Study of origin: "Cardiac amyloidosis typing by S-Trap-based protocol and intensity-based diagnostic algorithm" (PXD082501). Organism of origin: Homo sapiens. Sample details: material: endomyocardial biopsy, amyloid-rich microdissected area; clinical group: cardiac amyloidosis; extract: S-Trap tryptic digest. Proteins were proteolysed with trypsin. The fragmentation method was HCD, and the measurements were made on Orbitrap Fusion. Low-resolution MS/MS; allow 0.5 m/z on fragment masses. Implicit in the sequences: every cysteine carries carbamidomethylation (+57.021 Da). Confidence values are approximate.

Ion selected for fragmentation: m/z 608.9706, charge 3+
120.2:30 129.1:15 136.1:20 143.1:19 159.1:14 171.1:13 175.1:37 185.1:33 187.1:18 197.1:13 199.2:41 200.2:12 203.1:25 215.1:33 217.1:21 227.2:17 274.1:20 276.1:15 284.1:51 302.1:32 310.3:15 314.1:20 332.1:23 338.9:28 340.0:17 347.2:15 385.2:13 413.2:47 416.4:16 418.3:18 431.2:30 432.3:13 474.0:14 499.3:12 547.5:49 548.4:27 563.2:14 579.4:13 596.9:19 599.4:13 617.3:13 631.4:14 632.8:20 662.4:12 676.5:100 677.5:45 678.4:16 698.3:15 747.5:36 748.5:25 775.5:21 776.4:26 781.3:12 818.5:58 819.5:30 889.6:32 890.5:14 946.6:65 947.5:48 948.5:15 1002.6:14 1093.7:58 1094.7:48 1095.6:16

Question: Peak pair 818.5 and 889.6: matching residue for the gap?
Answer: Difference 71.1, in line with alanine (A) (residue mass 71.0).

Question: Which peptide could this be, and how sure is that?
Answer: [+42.0106]-GDSEMAVFGAAAPYLRK [99%]

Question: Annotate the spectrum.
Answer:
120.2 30 imm F
129.1 15 y1-H2O
136.1 20 imm Y
143.1 19 n/a
159.1 14 n/a
171.1 13 n/a
175.1 37 n/a
185.1 33 n/a
187.1 18 a2
197.1 13 b2-H2O
199.2 41 n/a
200.2 12 n/a
203.1 25 n/a
215.1 33 b2
217.1 21 n/a
227.2 17 n/a
274.1 20 a3
276.1 15 n/a
284.1 51 b3-H2O
302.1 32 b3
310.3 15 n/a
314.1 20 n/a
332.1 23 n/a
338.9 28 y5++
340.0 17 n/a
347.2 15 n/a
385.2 13 n/a
413.2 47 b4-H2O
416.4 16 y3
418.3 18 n/a
431.2 30 b4 or b8-H2O++
432.3 13 n/a
474.0 14 y9++
499.3 12 n/a
547.5 49 y10++
548.4 27 n/a
563.2 14 n/a
579.4 13 y4
596.9 19 y11++
599.4 13 n/a
617.3 13 n/a
631.4 14 n/a
632.8 20 n/a
662.4 12 n/a
676.5 100 y5
677.5 45 y5 13C
678.4 16 n/a
698.3 15 n/a
747.5 36 y6
748.5 25 n/a
775.5 21 n/a
776.4 26 n/a
781.3 12 n/a
818.5 58 y7
819.5 30 y7 13C
889.6 32 y8
890.5 14 y8 13C
946.6 65 y9
947.5 48 y9 13C
948.5 15 n/a
1002.6 14 n/a
1093.7 58 y10
1094.7 48 y10 13C
1095.6 16 n/a

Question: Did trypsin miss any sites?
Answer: 1 skipped, after R16.

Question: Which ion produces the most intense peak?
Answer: The peak at m/z 676.5 is the ion y5, which here means the last 5 residues (PYLRK), charge 1+.

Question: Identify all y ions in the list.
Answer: y3, y4, y5, y6, y7, y8, y9, y10 and y11.